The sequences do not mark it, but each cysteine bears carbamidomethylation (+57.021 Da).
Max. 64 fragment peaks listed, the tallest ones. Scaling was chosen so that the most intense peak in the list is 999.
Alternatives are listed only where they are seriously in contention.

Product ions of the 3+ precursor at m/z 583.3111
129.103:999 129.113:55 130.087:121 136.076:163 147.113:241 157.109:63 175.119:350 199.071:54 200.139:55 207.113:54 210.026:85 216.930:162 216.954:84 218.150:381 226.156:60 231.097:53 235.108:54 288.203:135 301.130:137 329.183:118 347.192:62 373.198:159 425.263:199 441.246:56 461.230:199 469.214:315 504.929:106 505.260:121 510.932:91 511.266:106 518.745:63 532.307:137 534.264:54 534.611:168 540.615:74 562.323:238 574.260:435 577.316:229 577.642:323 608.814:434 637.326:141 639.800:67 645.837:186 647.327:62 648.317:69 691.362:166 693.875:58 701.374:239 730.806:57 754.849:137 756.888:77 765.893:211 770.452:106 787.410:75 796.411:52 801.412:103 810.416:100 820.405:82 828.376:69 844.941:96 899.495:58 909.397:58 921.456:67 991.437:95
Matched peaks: 147.113 -> y(1) +K; 218.150 -> y(2) +A; 347.192 -> y(3) +E; 532.307 -> y(5) +GK; 796.411 -> y(15)^2; 608.814 -> b(11)^2; 637.326 -> b(12)^2 +G; 701.374 -> b(13)^2 +K; 765.893 -> b(14)^2 +E; 801.412 -> b(15)^2 +A; 129.103 -> y(1)-H2O; 130.087 -> y(1)-NH3; 200.139 -> y(2)-H2O; 329.183 -> y(3)-H2O; 787.410 -> y(15)-H2O^2; 756.888 -> b(14)-H2O^2; 129.113 -> a(1); 577.316 -> prec-H2O^3; 577.642 -> prec-NH3^3
Assignment: RPRPPNAPSQDGKEAK
Assignment confidence: probable, 90%
Modified residues: none
Molecular formula: C73H122N26O24
Mass error: -0.6 ppm
Bond coverage: 6 of 15
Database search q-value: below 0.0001
From protein: Y-box-binding protein 3 (YBX3, P16989)
Protein's organism: Homo sapiens
Neutral mass: 1746.911 Da
Stretches of unproven order: P2-D11
Another precursor seems to contribute: EDTEEHHLR, 2+, precursor 583.26. Ions: 175.119 -> y(1); 288.203 -> y(2); 425.263 -> y(3); 562.323 -> y(4); 691.362 -> y(5); 820.405 -> y(6); 921.456 -> y(7)

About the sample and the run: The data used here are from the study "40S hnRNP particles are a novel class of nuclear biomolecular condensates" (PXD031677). The sample was taken from Homo sapiens. Proteins were digested with trypsin.